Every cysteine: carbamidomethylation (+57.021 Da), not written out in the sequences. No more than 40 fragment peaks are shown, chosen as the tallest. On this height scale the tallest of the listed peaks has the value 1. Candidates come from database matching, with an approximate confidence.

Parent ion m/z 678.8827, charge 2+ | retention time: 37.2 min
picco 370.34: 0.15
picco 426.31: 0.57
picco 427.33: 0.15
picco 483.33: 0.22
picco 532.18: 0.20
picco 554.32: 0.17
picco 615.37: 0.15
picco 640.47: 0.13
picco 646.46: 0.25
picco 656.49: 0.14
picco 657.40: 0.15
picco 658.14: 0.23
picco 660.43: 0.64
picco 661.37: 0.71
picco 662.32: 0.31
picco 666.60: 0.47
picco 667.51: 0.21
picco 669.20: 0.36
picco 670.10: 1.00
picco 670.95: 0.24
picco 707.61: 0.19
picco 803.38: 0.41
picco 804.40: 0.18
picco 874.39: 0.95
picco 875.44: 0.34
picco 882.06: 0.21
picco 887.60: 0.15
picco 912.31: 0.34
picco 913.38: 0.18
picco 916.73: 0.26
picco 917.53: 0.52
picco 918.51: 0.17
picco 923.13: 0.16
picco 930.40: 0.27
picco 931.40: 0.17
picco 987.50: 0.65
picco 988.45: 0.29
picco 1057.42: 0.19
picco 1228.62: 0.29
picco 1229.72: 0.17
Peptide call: KGAILAEGQNLSR
Reliability: 0.90
Runners-up: none
Mods: none; Calculated mass: 1355.7521 Da; Precursor mass error: -0.9 ppm; Matched intensity: 40%; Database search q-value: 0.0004; Observed mass: 1355.751 Da; Order taken from the database: G2-I4, E7-R13
Annotation: 803.38 = y7; 874.39 = y8; 987.50 = y9; 1228.62 = y12; 370.34 = b4; 483.33 = b5; 554.32 = b6; 657.40 = y6-17; 670.10 = p-18^2+; 804.40 = y7 isotope; 875.44 = y8 isotope; 988.45 = y9 isotope; 1229.72 = y12 isotope

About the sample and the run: The sample was obtained from Magallana gigas. For digestion, trypsin was used. Fragmentation mode: CID. Low-resolution MS/MS; allow 0.5 m/z on fragment masses.